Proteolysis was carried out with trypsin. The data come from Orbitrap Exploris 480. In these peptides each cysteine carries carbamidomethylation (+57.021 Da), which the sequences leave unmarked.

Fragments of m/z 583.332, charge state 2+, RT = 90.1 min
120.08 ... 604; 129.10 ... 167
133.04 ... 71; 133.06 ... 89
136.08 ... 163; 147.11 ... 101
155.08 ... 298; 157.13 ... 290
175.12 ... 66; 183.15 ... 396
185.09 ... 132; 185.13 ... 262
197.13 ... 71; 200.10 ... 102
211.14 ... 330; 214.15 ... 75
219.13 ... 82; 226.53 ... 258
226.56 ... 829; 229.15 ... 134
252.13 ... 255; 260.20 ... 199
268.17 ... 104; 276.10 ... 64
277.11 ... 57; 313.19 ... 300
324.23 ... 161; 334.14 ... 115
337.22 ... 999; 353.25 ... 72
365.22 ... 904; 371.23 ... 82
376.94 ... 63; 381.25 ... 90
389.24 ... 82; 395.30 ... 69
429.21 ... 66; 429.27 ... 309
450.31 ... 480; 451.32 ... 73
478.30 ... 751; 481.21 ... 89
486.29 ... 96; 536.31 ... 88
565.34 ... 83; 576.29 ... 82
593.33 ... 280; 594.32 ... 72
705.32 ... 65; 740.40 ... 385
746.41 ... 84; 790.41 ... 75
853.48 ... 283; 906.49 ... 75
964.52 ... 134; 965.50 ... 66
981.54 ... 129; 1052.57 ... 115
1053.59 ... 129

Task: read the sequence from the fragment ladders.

The precursor at m/z 583.332 with charge 2+ has a neutral mass of 1164.649 Da.

With water plus a proton (19.018) as the starting point, the y ladder from the C-terminus reads:
y1 147.11: +128.09 = K
y2 260.20: +113.09 = L/I
y3 389.24: +129.04 = E
y4 536.31: +147.07 = F
y5 593.33: +57.02 = G
y6 740.40: +147.07 = F
y7 853.48: +113.08 = L/I
y8 981.54: +128.06 = Q
y9 1052.57: +71.03 = A
Subtracting the last y ion from MH+: 113.09 = L/I

Series: b; read from: N-terminus; start: a proton (1.007):
b2 185.13: +184.12 = perhaps A + L/I (order unknown)
b3 313.19: +128.06 = Q

The spectrum is assigned to IAQLFGFELK, calculated mass 1164.654 Da. The ladders do not distinguish L from I.

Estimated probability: 0.99
Matched peaks:
y1 147.11
y2 260.20
y3 389.24
y4 536.31
y5 593.33
y6 740.40
y7 853.48
y8 981.54
y9 1052.57
b2 185.13
b3 313.19
y1-H2O 129.10
y3-H2O 371.23
y8-NH3 964.52
a2 157.13
internal GFE 334.14
F immonium 120.08
y9 isotope 1053.59